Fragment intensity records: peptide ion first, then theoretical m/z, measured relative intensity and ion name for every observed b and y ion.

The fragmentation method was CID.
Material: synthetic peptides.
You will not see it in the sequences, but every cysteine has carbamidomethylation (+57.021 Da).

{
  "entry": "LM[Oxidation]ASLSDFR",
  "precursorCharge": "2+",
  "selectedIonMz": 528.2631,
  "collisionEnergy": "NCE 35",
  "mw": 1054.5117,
  "msms": [[261.1267, 0.170, "b2"], [262.6268, 0.020, "y4++"], [322.1874, 0.650, "y2"], [332.1638, 0.100, "b3"], [419.1959, 0.050, "b4"], [437.2143, 0.050, "y3"], [471.7211, 0.130, "y8++"], [619.3120, 0.010, "b6"], [637.3304, 0.120, "y5"], [724.3624, 0.270, "y6"], [734.3389, 0.220, "b7"], [795.3995, 1.000, "y7"], [942.4349, 0.030, "y8"]]
}

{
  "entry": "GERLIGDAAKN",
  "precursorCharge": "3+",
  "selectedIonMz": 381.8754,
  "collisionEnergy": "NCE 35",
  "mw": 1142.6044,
  "msms": [[133.0608, 0.029, "y1"], [187.0713, 0.143, "b2"], [202.1186, 0.171, "y4++"], [228.6319, 0.029, "b4++"], [259.6321, 0.229, "y5++"], [261.1557, 0.257, "y2"], [285.1739, 0.685, "b5++"], [288.1428, 0.371, "y6++"], [313.6847, 0.171, "b6++"], [332.1928, 0.800, "y3"], [343.1725, 0.143, "b3"], [344.6848, 0.200, "y7++"], [371.1981, 0.628, "b7++"], [401.2269, 0.057, "y8++"], [403.2299, 0.714, "y4"], [406.7167, 0.429, "b8++"], [442.2352, 0.200, "b9++"], [456.2565, 0.229, "b4"], [479.2774, 0.257, "y9++"], [506.2827, 0.114, "b10++"], [518.2569, 0.257, "y5"], [569.3406, 0.714, "b5"], [575.2784, 1.000, "y6"], [626.3621, 0.229, "b6"], [741.3890, 0.086, "b7"]]
}

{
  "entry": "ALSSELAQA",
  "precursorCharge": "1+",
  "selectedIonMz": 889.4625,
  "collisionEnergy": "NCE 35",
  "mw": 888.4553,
  "msms": [[402.2347, 0.020, "y4"], [488.2351, 0.120, "b5"], [531.2773, 0.030, "y5"], [601.3192, 0.300, "b6"], [618.3093, 0.060, "y6"], [672.3563, 0.650, "b7"], [705.3414, 0.060, "y7"], [800.4149, 1.000, "b8"]]
}

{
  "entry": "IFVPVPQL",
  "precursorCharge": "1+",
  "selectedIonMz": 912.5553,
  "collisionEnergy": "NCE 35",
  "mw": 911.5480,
  "msms": [[357.2133, 1.000, "y3"], [360.2282, 0.020, "b3"], [456.2816, 0.040, "y4"], [457.2809, 0.070, "b4"], [553.3344, 0.990, "y5"], [556.3494, 0.230, "b5"], [652.4028, 0.160, "y6"], [653.4021, 0.060, "b6"], [781.4607, 0.490, "b7"], [799.4713, 0.320, "y7"]]
}

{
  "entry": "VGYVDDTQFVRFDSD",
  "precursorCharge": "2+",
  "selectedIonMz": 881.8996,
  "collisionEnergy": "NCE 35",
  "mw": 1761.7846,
  "msms": [[320.1605, 0.070, "b3"], [336.1038, 0.010, "y3"], [419.2289, 0.150, "b4"], [483.1722, 0.060, "y4"], [534.2559, 0.070, "b5"], [639.2733, 1.000, "y5"], [640.8171, 0.270, "b11++"], [649.2828, 0.080, "b6"], [714.3513, 0.060, "b12++"], [722.3230, 0.060, "y12++"], [738.3417, 0.230, "y6"], [750.3304, 0.050, "b7"], [771.8648, 0.480, "b13++"], [803.8546, 0.050, "y13++"], [815.3808, 0.250, "b14++"], [832.3654, 0.030, "y14++"], [885.4101, 0.040, "y7"], [1013.4687, 0.130, "y8"], [1025.4574, 0.170, "b9"], [1114.5164, 0.180, "y9"], [1124.5259, 0.490, "b10"], [1229.5433, 0.160, "y10"], [1280.6270, 0.290, "b11"], [1344.5702, 0.330, "y11"], [1427.6954, 0.060, "b12"], [1443.6387, 0.090, "y12"], [1542.7223, 0.020, "b13"]]
}

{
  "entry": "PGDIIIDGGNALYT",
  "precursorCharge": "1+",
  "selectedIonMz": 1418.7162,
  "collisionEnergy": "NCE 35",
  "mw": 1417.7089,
  "msms": [[467.2500, 0.030, "y4"], [496.2766, 0.110, "b5"], [581.2930, 0.060, "y5"], [609.3607, 0.210, "b6"], [724.3876, 0.730, "b7"], [781.4091, 0.040, "b8"], [810.3629, 0.030, "y8"], [838.4305, 0.040, "b9"], [923.4469, 0.080, "y9"], [952.4734, 0.120, "b10"], [1023.5106, 0.270, "b11"], [1036.5310, 0.040, "y10"], [1136.5946, 0.490, "b12"], [1149.6150, 0.020, "y11"], [1264.6420, 0.110, "y12"], [1299.6580, 1.000, "b13"], [1321.6635, 0.040, "y13"]]
}

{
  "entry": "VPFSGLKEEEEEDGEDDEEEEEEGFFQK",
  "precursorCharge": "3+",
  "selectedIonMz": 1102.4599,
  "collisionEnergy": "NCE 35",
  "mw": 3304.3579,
  "msms": [[344.1969, 0.011, "b3"], [422.2398, 0.405, "y3"], [431.2289, 0.034, "b4"], [442.7111, 0.022, "y7++"], [488.2504, 0.034, "b5"], [494.2609, 0.022, "b9++"], [507.2324, 0.011, "y8++"], [558.7822, 0.022, "b10++"], [569.3082, 0.247, "y4"], [571.7537, 0.011, "y9++"], [601.3344, 0.169, "b6"], [623.3035, 0.090, "b11++"], [626.3297, 0.719, "y5"], [636.2750, 0.034, "y10++"], [687.8248, 0.090, "b12++"], [700.7963, 0.034, "y11++"], [729.4294, 0.146, "b7"], [745.3383, 0.697, "b13++"], [755.3723, 0.775, "y6"], [758.3098, 0.045, "y12++"], [773.8490, 0.090, "b14++"], [815.8232, 0.045, "y13++"], [838.3703, 0.393, "b15++"], [858.4720, 0.169, "b8"], [880.3445, 0.079, "y14++"], [884.4149, 0.832, "y7"], [895.8838, 0.764, "b16++"], [908.8552, 0.236, "y15++"], [953.3973, 0.832, "b17++"], [966.3687, 0.214, "y16++"], [987.5146, 0.270, "b9"], [1013.4575, 1.000, "y8"], [1017.9186, 0.483, "b18++"], [1030.8900, 0.214, "y17++"], [1082.4398, 0.730, "b19++"], [1116.5571, 0.214, "b10"], [1142.5000, 0.888, "y9"], [1146.9612, 0.506, "b20++"], [1159.9326, 0.180, "y19++"], [1211.4824, 0.641, "b21++"], [1224.4539, 0.135, "y20++"], [1245.5997, 0.348, "b11"], [1271.5426, 0.832, "y10"], [1276.0038, 0.416, "b22++"], [1288.9752, 0.124, "y21++"], [1340.5250, 0.921, "b23++"], [1353.0227, 0.214, "y22++"], [1369.0358, 0.371, "b24++"], [1374.6423, 0.360, "b12"], [1400.5852, 0.416, "y11"], [1409.5647, 0.079, "y23++"], [1438.0754, 0.281, "y24++"], [1442.5699, 0.820, "b25++"], [1481.5914, 0.146, "y25++"], [1489.6693, 0.528, "b13"], [1515.6122, 0.742, "y12"], [1546.6908, 0.247, "b14"], [1555.1256, 0.506, "y26++"], [1580.1334, 0.517, "b27++"], [1603.6520, 0.112, "y27++"], [1630.6392, 0.449, "y13"], [1675.7334, 0.191, "b15"], [1759.6818, 0.056, "y14"], [1790.7603, 0.067, "b16"], [1816.7031, 0.259, "y15"], [1905.7872, 0.056, "b17"], [1931.7301, 0.067, "y16"]]
}

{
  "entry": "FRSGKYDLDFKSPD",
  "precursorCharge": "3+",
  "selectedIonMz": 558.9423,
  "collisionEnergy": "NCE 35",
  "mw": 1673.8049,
  "msms": [[231.0975, 0.490, "y2"], [288.6663, 0.062, "b5++"], [297.1501, 0.010, "y5++"], [304.1768, 0.125, "b2"], [318.1296, 0.188, "y3"], [370.1979, 0.281, "b6++"], [391.2088, 0.125, "b3"], [411.2056, 0.062, "y7++"], [427.7114, 0.791, "b7++"], [446.2245, 0.104, "y4"], [448.2303, 0.104, "b4"], [484.2534, 0.646, "b8++"], [541.7669, 0.760, "b9++"], [550.2507, 0.281, "y9++"], [576.3253, 0.479, "b5"], [593.2930, 0.313, "y5"], [614.2982, 0.031, "y10++"], [615.3011, 0.219, "b10++"], [642.8090, 0.031, "y11++"], [679.3486, 0.709, "b11++"], [686.3250, 0.125, "y12++"], [708.3199, 0.635, "y6"], [722.8646, 1.000, "b12++"], [739.3886, 0.083, "b6"], [764.3755, 0.021, "y13++"], [771.3910, 0.323, "b13++"], [821.4039, 0.365, "y7"], [854.4155, 0.125, "b7"], [936.4309, 0.104, "y8"], [967.4996, 0.052, "b8"], [1082.5265, 0.083, "b9"], [1229.5950, 0.062, "b10"]]
}

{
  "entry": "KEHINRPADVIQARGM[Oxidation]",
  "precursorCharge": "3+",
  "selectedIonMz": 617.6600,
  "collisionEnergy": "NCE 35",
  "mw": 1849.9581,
  "msms": [[223.0747, 0.032, "y2"], [258.1448, 0.063, "b2"], [346.1814, 0.016, "y6++"], [379.1758, 0.016, "y3"], [389.7196, 0.063, "b6++"], [395.2037, 0.063, "b3"], [438.2459, 0.016, "b7++"], [450.2129, 0.079, "y4"], [453.2291, 0.016, "y8++"], [473.7645, 0.048, "b8++"], [508.2878, 0.143, "b4"], [531.2780, 0.762, "b9++"], [537.2740, 0.032, "y10++"], [578.2715, 0.270, "y5"], [580.8122, 0.127, "b10++"], [637.3542, 0.143, "b11++"], [672.3461, 0.492, "y12++"], [691.3556, 0.127, "y6"], [701.3835, 0.095, "b12++"], [728.8881, 0.619, "y13++"], [736.9020, 0.048, "b13++"], [778.4318, 0.048, "b6"], [790.4240, 0.270, "y7"], [797.4175, 1.000, "y14++"], [814.9526, 0.016, "b14++"], [843.4633, 0.079, "b15++"], [861.9388, 0.714, "y15++"], [905.4509, 0.032, "y8"], [1073.5408, 0.048, "y10"]]
}